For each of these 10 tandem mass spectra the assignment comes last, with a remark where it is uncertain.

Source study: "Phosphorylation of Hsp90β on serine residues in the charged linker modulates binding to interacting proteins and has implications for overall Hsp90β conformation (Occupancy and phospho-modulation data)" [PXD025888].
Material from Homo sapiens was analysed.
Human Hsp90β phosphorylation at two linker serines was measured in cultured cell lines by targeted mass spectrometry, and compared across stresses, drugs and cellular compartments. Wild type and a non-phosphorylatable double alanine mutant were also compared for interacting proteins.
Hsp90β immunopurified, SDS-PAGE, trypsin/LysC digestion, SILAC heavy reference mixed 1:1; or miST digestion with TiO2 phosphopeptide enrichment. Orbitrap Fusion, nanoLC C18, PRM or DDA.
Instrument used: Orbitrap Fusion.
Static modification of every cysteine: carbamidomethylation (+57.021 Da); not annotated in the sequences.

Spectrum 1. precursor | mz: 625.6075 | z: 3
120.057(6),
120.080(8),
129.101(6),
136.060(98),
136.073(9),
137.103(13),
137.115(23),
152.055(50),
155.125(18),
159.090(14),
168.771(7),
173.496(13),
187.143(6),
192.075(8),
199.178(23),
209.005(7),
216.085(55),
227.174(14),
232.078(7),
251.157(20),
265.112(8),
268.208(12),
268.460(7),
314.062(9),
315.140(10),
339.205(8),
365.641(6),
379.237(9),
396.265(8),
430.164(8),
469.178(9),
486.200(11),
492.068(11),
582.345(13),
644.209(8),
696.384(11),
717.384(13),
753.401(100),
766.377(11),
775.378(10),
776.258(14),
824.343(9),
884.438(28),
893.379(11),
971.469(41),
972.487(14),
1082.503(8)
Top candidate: NK(+8)S(ph)NEDQSMGNWQIK(+8), probability 99%
Monoisotopic mass: 1873.8001 Da
Assigned peaks: 753.401 is y6, 971.469 is y8, 884.438 is y7, 137.115 is y1-H2O, 251.157 is b2, 155.125 is y1, 972.487 is y8 isotope, 159.090 is imm W, 776.258 is b6, 582.345 is y4, 268.208 is y2, 893.379 is b8-H3PO4, 486.200 is int GNWQ, 696.384 is y5, 379.237 is y3-NH3, 644.209 is b5-NH3, 396.265 is y3, 1082.503 is y9-NH3

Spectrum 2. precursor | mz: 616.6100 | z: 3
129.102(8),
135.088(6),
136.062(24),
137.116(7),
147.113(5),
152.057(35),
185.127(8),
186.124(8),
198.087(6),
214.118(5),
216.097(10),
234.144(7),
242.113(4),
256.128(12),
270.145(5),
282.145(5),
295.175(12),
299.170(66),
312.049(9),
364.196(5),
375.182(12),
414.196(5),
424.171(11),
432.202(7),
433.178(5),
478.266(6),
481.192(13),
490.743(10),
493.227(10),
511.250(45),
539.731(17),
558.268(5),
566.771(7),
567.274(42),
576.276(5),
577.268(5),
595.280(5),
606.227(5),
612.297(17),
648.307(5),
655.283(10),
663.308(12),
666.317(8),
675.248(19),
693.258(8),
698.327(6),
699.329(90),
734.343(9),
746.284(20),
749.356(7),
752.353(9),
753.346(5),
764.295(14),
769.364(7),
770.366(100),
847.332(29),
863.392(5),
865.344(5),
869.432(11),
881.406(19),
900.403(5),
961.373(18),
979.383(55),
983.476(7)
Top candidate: R(+10)QS(ph)SGSATNVASTPDNR(+10), probability 70%; else R(+10)QSS(ph)GSATNVASTPDNR(+10), probability 25%
Localization is not certain.
Assigned peaks (first sequence): 770.366 is y7, 699.329 is y6, 299.170 is y2, 979.383 is b9, 511.250 is y4, 847.332 is b8-H2O, 746.284 is b7-H2O, 675.248 is b6-H2O, 881.406 is b9-H3PO4, 961.373 is b9-H2O, 612.297 is y5, 539.731 is b10 2+, 764.295 is b7, 481.192 is b9-H2O 2+, 256.128 is y4 2+, 295.175 is b2, 424.171 is b8-H2O 2+, 869.432 is y8, 216.097 is int TN, 490.743 is b10-H3PO4 2+, 752.353 is y7-H2O, 666.317 is b7-H3PO4, 186.124 is int NV-CO, 693.258 is b6, 185.127 is y1, 983.476 is y9, 198.087 is int TN-H2O, 364.196 is b3-H3PO4, 865.344 is b8, 753.346 is y7-NH3, 595.280 is b6-H3PO4, 214.118 is int NV, 433.178 is b8 2+, 414.196 is y3, 282.145 is y2-NH3, 606.227 is b5

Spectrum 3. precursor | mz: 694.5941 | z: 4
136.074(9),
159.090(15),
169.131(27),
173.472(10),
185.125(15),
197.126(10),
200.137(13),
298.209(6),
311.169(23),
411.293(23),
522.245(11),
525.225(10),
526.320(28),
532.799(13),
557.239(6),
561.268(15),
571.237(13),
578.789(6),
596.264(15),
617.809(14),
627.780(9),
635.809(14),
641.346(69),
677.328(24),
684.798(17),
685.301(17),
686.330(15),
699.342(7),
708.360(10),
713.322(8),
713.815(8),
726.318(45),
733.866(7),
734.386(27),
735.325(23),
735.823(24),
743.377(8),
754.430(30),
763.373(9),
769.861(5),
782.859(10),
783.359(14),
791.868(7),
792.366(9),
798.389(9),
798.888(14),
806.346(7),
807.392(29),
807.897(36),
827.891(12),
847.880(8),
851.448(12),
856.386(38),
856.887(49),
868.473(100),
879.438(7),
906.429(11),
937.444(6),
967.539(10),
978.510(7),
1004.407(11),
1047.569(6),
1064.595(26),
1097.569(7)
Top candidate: DR(+10)SSS(ph)APNVHINTIEPVNIDDLIR(+10), probability 40%; else DR(+10)SS(ph)SAPNVHINTIEPVNIDDLIR(+10), probability 35%; else DR(+10)S(ph)SSAPNVHINTIEPVNIDDLIR(+10), probability 25%
Localization is not certain.
Assigned peaks (first sequence): 868.473 is y7, 641.346 is y5, 856.887 is b15 2+ isotope, 726.318 is b13-H2O 2+, 856.386 is b15 2+, 754.430 is y6, 526.320 is y4, 169.131 is int PV-CO, 1064.595 is y9, 735.823 is b13 2+ isotope, 411.293 is y3, 311.169 is int PNV, 735.325 is b13 2+, 685.301 is b12 2+ isotope, 684.798 is b12 2+, 185.125 is y1, 596.264 is b6-H3PO4, 686.330 is b13-H3PO4 2+, 783.359 is b14-NH3 2+, 635.809 is b12-H3PO4 2+, 571.237 is b10 2+, 532.799 is y9 2+, 851.448 is y7-NH3, 522.245 is b10-H3PO4 2+, 906.429 is b9-H3PO4, 1004.407 is b9, 197.126 is int PV, 967.539 is y8, 525.225 is b5-H3PO4, 782.859 is b14-H2O 2+, 792.366 is b14 2+ isotope, 627.780 is b11 2+, 847.880 is b15-NH3 2+, 791.868 is b14 2+, 1047.569 is y9-NH3, 298.209 is y2, 578.789 is b11-H3PO4 2+

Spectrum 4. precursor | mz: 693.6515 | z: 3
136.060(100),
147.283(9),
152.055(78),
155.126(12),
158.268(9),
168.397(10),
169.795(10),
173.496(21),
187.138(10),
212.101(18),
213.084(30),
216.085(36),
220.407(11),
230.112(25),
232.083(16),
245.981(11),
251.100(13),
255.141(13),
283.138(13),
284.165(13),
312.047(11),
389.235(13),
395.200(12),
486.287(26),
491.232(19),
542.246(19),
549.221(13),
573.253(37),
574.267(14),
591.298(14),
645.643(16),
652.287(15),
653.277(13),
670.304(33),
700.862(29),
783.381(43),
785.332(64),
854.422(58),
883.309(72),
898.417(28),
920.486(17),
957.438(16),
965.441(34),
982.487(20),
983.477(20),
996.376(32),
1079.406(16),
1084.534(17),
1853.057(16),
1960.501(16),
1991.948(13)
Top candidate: R(+10)SYSS(ph)PDITQAIQEEEK(+8), probability 65%; else R(+10)SYS(ph)SPDITQAIQEEEK(+8), probability 20%; else R(+10)S(ph)YSSPDITQAIQEEEK(+8), probability 10%
Localization is not certain.
Assigned peaks (first sequence): 883.309 is b7, 785.332 is b7-H3PO4, 854.422 is y7, 783.381 is y6, 573.253 is b5-H3PO4, 965.441 is y8-NH3, 670.304 is y5, 213.084 is int PD, 898.417 is b8-H3PO4, 230.112 is int TQ, 982.487 is y8, 983.477 is y8 isotope, 542.246 is y4, 212.101 is int TQ-H2O, 652.287 is y5-H2O, 251.100 is int SY, 549.221 is b9 2+, 284.165 is y2, 653.277 is y5-NH3, 155.126 is y1, 395.200 is y3-H2O

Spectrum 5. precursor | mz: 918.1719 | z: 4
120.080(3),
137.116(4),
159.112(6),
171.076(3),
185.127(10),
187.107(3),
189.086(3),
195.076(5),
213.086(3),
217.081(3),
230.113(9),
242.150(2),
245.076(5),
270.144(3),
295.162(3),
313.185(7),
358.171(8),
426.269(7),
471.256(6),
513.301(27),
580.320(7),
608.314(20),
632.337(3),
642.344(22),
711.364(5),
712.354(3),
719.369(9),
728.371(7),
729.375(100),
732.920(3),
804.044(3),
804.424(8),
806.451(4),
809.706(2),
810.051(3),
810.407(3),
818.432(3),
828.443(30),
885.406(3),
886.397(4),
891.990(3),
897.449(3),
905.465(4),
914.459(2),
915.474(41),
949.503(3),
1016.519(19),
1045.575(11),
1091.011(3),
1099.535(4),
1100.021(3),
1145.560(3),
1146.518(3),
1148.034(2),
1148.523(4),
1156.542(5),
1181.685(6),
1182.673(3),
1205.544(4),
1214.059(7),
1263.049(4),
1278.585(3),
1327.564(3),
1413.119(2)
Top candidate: TQQLHPVLQK(+8)PSVFGNDS(ph)DDDDETSVSESLQR(+10), probability 98%
Monoisotopic mass: 3668.6598 Da
Assigned peaks: 729.375 is y6, 915.474 is y8, 828.443 is y7, 513.301 is y4, 642.344 is y5, 608.314 is b5, 1016.519 is y9, 1045.575 is b9, 185.127 is y1, 230.113 is b2, 358.171 is b3, 580.320 is a5, 1214.059 is b22-H3PO4 2+, 313.185 is y2, 426.269 is y3, 471.256 is b4, 1181.685 is b10, 159.112 is int SV-CO, 245.076 is int DE, 711.364 is y6-H2O, 1156.542 is b21-H3PO4 2+, 1263.049 is b22 2+, 806.451 is b14 2+, 1148.523 is b20 2+ isotope, 1205.544 is b21 2+, 1145.560 is y10, 171.076 is int TS-H2O, 891.990 is b16 2+, 217.081 is int SE, 1278.585 is b23-H3PO4 2+, 187.107 is int SV, 1327.564 is b23 2+, 732.920 is b13 2+, 712.354 is y6-NH3, 189.086 is int TS, 949.503 is b17 2+, 213.086 is b2-NH3, 1182.673 is b10 isotope, 120.080 is imm F, 242.150 is int QL, 1148.034 is b20 2+

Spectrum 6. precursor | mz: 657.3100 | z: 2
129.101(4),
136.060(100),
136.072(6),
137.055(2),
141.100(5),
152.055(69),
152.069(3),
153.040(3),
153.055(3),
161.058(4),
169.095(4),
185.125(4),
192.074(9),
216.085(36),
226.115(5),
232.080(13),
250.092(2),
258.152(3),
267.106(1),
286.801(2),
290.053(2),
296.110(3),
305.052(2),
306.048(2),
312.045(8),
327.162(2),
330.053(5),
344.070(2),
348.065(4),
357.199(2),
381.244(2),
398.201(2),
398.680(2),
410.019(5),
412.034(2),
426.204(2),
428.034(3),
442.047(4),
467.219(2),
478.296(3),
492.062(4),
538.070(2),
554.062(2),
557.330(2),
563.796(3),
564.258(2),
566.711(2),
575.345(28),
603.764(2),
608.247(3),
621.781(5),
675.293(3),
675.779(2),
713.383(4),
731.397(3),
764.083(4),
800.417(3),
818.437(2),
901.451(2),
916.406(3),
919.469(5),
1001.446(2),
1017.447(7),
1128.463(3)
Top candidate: APQTSSS(ph)PPPVR(+10), probability 40%; else APQTS(ph)SSPPPVR(+10), probability 30%; else APQTSS(ph)SPPPVR(+10), probability 25%
Localization is not certain.
Assigned peaks (first sequence): 575.345 is y5, 1017.447 is y9, 621.781 is y11 2+, 919.469 is y9-H3PO4, 141.100 is a2, 185.125 is y1, 169.095 is b2, 916.406 is y8, 731.397 is y7-H3PO4, 478.296 is y4, 818.437 is y8-H3PO4, 398.201 is b4, 381.244 is y3, 467.219 is b5-H2O, 564.258 is y10-H2O 2+

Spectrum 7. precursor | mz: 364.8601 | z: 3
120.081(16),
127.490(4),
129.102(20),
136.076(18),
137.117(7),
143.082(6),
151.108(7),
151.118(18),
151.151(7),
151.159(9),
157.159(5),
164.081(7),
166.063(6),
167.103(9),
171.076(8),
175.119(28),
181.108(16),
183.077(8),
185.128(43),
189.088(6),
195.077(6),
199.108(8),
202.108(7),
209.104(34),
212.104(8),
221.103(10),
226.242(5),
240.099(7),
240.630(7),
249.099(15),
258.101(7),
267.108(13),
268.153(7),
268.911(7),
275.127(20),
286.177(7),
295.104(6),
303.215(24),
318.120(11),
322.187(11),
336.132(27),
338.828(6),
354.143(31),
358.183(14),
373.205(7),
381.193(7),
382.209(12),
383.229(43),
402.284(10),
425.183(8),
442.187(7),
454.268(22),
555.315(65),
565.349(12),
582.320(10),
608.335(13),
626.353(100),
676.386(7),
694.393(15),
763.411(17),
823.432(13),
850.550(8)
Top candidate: LSEHATAPTR(+10), probability 99%
Monoisotopic mass: 1091.5599 Da
Assigned peaks: 626.353 is y6, 555.315 is y5, 383.229 is y3, 185.128 is y1, 354.143 is int SEH, 336.132 is int SEH-H2O, 454.268 is y4, 763.411 is y7, 382.209 is y7 2+, 425.183 is int SEHA, 286.177 is y2, 373.205 is y7-H2O 2+, 381.193 is int HATA

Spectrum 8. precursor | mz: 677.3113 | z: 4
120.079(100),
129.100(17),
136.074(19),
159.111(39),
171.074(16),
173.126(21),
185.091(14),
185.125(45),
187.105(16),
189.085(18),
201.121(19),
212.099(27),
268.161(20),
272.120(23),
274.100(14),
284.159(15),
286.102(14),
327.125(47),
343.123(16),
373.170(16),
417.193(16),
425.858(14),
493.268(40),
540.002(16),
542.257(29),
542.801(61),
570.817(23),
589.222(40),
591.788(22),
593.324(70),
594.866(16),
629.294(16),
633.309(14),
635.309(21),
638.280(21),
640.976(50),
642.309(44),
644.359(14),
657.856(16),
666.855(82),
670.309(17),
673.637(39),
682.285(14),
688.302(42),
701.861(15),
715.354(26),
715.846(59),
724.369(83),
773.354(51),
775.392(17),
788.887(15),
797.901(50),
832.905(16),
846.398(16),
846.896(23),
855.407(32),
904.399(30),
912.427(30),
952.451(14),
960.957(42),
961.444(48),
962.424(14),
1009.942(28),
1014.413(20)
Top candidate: VGDTSLDPNDFDFTVTGR(+10)GS(ph)PSR(+10)R(+10), probability 70%; else VGDTSLDPNDFDFTVT(ph)GR(+10)GSPSR(+10)R(+10), probability 25%
Localization is not certain.
Assigned peaks (first sequence): 120.079 is imm F, 724.369 is y13-H3PO4 2+, 666.855 is y12-H3PO4 2+, 593.324 is y11-H3PO4 2+, 542.801 is y10-H3PO4 2+, 715.846 is y12 2+, 773.354 is y13 2+, 797.901 is y14-H3PO4 2+, 961.444 is y16 2+, 327.125 is int DPN, 185.125 is y1, 642.309 is y11 2+, 688.302 is b7, 960.957 is y17-H3PO4 2+, 493.268 is y9-H3PO4 2+, 589.222 is int PNDFD, 673.637 is y17 3+, 855.407 is y15-H3PO4 2+, 904.399 is y15 2+, 912.427 is y16-H3PO4 2+, 542.257 is y9 2+, 1009.942 is y17 2+, 212.099 is int PN, 272.120 is b3, 846.896 is y14 2+, 591.788 is y10 2+, 173.126 is int SL-CO, 638.280 is y22 4+, 1014.413 is b10, 268.161 is y4 2+, 201.121 is int SL, 189.085 is int TS, 129.100 is a2, 670.309 is b7-H2O, 171.074 is int TS-H2O, 373.170 is b4, 417.193 is int DTSL, 633.309 is y11-H2O 2+, 185.091 is int PS, 274.100 is int GDT

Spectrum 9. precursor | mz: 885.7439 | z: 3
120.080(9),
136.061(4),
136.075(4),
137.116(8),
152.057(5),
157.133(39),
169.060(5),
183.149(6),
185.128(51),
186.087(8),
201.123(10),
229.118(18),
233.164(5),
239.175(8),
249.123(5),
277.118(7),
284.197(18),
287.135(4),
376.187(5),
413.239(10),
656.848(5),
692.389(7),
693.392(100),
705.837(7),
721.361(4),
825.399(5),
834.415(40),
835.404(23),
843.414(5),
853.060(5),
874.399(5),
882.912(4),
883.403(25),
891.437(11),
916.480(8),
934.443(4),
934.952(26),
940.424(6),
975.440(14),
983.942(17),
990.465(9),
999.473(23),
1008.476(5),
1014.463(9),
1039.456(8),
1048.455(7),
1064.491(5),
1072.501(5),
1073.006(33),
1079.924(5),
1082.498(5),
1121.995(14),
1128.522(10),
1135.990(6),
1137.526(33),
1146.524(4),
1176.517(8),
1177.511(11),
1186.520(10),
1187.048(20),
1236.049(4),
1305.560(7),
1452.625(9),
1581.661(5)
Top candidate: ALVEFESNPEETR(+10)EPGS(ph)PPSVQR(+10), probability 99%
Monoisotopic mass: 2654.2128 Da
Assigned peaks: 693.392 is y6, 185.128 is b2, 834.415 is y15-H3PO4 2+, 157.133 is a2, 1137.526 is y20-H3PO4 2+, 1073.006 is y19-H3PO4 2+, 934.952 is y17-H3PO4 2+, 883.403 is y15 2+, 999.473 is y18-H3PO4 2+, 229.118 is int VE, 284.197 is b3, 983.942 is y17 2+, 1121.995 is y19 2+, 1177.511 is y20-H2O 2+, 891.437 is y16-H3PO4 2+, 1186.520 is y20 2+, 413.239 is b4, 201.123 is int VE-CO, 120.080 is imm F, 1014.463 is y9, 1039.456 is y18-H2O 2+, 916.480 is y9-H3PO4, 1048.455 is y18 2+, 277.118 is int EF, 705.837 is y12 2+, 940.424 is y16 2+, 249.123 is int EF-CO, 874.399 is y15-H2O 2+, 656.848 is y12-H3PO4 2+, 376.187 is int VEF, 721.361 is y13-H3PO4 2+, 1236.049 is b22 2+

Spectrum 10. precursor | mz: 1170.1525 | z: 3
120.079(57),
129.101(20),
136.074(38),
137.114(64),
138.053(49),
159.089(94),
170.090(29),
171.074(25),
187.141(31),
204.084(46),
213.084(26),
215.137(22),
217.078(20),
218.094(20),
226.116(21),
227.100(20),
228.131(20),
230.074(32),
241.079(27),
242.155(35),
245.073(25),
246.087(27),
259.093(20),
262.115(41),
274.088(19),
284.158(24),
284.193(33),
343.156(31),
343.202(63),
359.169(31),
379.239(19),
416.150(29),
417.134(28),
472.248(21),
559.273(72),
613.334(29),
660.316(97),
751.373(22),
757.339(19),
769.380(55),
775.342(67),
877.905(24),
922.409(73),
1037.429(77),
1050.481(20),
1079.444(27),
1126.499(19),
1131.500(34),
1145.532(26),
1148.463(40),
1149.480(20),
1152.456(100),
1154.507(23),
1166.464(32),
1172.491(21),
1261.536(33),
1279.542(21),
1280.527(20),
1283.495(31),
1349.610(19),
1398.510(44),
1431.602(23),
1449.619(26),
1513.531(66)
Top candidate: K(+8)LEFSSS(ph)PDSLSTINDWDDMDDFDTSETSK(+8), probability 70%; else K(+8)LEFSS(ph)SPDSLSTINDWDDMDDFDTSETSK(+8), probability 25%; else K(+8)LEFS(ph)SSPDSLSTINDWDDMDDFDTSETSK(+8), probability 5%
Localization is not certain.
Assigned peaks (first sequence): 1152.456 is y10, 660.316 is y6, 159.089 is imm W, 1037.429 is y9, 922.409 is y8, 559.273 is y5, 775.342 is y7, 1513.531 is y13, 137.114 is y1-H2O, 343.202 is y3, 120.079 is imm F, 769.380 is b7-H3PO4, 1398.510 is y12, 1148.463 is b10-H2O, 242.155 is y2, 1261.536 is b11-H2O, 1166.464 is b10, 230.074 is int ND, 1283.495 is y11, 187.141 is int TI-CO, 343.156 is int IND, 613.334 is b5, 416.150 is int NDW, 417.134 is int DWD, 1079.444 is b9, 1449.619 is b13-H2O, 213.084 is int PD, 215.137 is int TI, 1279.542 is b11, 472.248 is y4, 228.131 is int IN, 1280.527 is b11 isotope, 217.078 is int DT, 1149.480 is b10-H2O isotope, 379.239 is b3, 757.339 is y7-H2O